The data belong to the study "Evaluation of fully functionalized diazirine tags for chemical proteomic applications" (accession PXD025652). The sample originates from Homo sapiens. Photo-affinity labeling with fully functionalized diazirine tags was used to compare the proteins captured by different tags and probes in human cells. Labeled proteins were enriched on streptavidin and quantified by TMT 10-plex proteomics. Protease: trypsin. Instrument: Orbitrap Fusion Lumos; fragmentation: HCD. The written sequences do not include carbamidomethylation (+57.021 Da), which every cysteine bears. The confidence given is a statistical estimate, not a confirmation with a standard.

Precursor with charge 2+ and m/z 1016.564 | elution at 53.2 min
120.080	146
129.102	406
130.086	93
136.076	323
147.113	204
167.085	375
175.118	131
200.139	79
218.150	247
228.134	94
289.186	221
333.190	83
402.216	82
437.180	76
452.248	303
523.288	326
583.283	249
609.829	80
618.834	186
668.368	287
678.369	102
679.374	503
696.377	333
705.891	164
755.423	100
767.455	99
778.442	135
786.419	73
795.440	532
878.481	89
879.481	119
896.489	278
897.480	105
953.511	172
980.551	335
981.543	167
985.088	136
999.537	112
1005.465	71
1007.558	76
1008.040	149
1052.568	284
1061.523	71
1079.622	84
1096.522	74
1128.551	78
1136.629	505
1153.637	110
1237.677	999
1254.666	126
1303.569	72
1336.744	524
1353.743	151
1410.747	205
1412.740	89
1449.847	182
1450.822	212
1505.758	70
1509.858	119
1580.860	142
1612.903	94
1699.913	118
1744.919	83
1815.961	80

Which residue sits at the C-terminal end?
Lysine, i.e. K.

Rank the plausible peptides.
KGFSYLVTGVTTVGVAYAAK (strong)

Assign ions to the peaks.
147.113,y1
218.150,y2
289.186,y3
452.248,y4
523.288,y5
679.374,y7
778.442,y8
879.481,y9
980.551,y10
1079.622,y11
1136.629,y12
1237.677,y13
1336.744,y14
1449.847,y15
1612.903,y16
1699.913,y17
333.190,b3
583.283,b5
696.377,b6
795.440,b7
896.489,b8
953.511,b9
1052.568,b10
1153.637,b11
1254.666,b12
1353.743,b13
1410.747,b14
705.891,b14++
1509.858,b15
755.423,b15++
1580.860,b16
129.102,y1-H2O
130.086,y1-NH3
200.139,y2-H2O
402.216,b4-H2O
678.369,b6-H2O
878.481,b8-H2O
618.834,b12-H2O++
668.368,b13-H2O++
1007.558,parent-H2O++
1008.040,parent-NH3++
228.134,int GVA
120.080,immonium F
136.076,immonium Y

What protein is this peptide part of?
Putative cytochrome b-c1 complex subunit Rieske-like protein 1 (UQCRFS1P1, P0C7P4), residues 120 to 139; the same sequence is also encoded elsewhere (other genes: 1).

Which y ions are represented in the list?
y1, y2, y3, y4, y5, y7, y8, y9, y10, y11, y12, y13, y14, y15, y16 and y17.

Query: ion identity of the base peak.
m/z 1237.677, ion y13, the last 13 residues (TGVTTVGVAYAAK), charge 1+.

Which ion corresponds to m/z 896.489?
m/z 896.489 is labelled b8, which refers to the first 8 residues (KGFSYLVT), charge 1+.